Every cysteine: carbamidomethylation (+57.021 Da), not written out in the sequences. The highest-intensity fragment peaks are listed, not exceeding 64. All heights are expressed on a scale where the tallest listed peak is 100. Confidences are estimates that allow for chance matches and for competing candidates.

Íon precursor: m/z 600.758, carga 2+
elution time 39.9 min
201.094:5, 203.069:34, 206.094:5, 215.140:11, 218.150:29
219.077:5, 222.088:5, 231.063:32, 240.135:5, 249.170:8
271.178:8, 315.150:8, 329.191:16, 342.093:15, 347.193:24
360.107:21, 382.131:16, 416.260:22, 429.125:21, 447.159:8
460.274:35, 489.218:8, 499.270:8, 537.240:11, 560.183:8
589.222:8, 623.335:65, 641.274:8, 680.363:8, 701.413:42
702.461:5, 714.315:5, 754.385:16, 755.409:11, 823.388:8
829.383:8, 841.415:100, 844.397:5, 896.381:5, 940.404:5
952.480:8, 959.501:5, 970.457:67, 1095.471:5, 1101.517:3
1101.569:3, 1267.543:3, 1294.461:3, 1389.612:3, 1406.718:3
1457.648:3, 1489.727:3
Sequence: DDESMYLEAK
Confidence: 99%
Modifications: none | Theoretical neutral mass: 1199.5016 Da | Explained intensity: 62% | Backbone bonds with an ion: 7 of 9
Identified fragments:
  203.07 a2
  218.15 y2
  231.06 b2
  342.09 b3-H2O
  347.19 y3
  360.11 b3
  429.13 b4-H2O
  460.27 y4
  537.24 internal MYLE
  623.34 y5
  754.39 y6
  823.39 y7-H2O
  841.42 y7
  970.46 y8

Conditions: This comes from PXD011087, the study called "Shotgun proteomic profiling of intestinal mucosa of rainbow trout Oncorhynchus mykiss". In terms of species, the sample is from Oncorhynchus mykiss. The peptides result from digestion with trypsin. The instrument used was TripleTOF 5600.